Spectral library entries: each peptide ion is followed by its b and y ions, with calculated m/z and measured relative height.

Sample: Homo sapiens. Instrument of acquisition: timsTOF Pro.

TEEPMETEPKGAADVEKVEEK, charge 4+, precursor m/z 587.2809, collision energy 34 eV
231.098/4040 [b2] 276.155/3178 [y2] 360.140/6689 [b3] 405.198/1523 [y3] 430.740/5034 [y7++]
504.266/7880 [y4] 588.233/4570 [b5] 632.361/3576 [y5] 651.849/9999 [y12++] 700.375/7284 [y13++]
879.941/6357 [y16++] 1046.536/3112 [y9] 1117.573/3774 [y10] 1174.595/3642 [y11]

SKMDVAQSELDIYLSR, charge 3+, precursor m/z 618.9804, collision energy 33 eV
216.134/3813 [b2] 316.657/562 [b6++] 375.235/3249 [y3] 462.202/5063 [b4] 538.298/3999 [y4]
561.270/3562 [b5] 632.307/3374 [b6] 651.382/9999 [y5] 760.366/3625 [b7] 766.409/4375 [y6]
797.395/4687 [b14++] 879.493/6498 [y7] 976.440/3874 [b9] 1204.551/5312 [b11]

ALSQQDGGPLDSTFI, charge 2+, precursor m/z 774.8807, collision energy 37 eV
279.170/7909 [y2] 380.218/9364 [y3] 528.278/8363 [b5] 643.305/7817 [b6] 700.326/9999 [b7]
757.348/2636 [b8] 792.414/7636 [y7] 849.435/5454 [y8] 854.400/7270 [b9] 906.457/6728 [y9]
967.484/3274 [b10] 1082.511/6274 [b11] 1270.591/7636 [b13]

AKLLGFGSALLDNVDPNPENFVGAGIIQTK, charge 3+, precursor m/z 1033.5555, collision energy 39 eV
376.219/4340 [y3] 489.303/7284 [y4] 602.387/7826 [y5] 687.375/9999 [y13++] 700.401/5502 [b14++]
787.467/9301 [y8] 792.923/930 [y15++] 886.536/5346 [y9] 976.510/5966 [b19++] 1014.505/6201 [y19++]
1033.531/2480 [b20++] 1033.604/930 [y10] 1071.047/9066 [y20++] 1107.066/6279 [b21++] 1300.726/4807 [b13]
1337.180/698 [y26++] 1514.821/6899 [b15]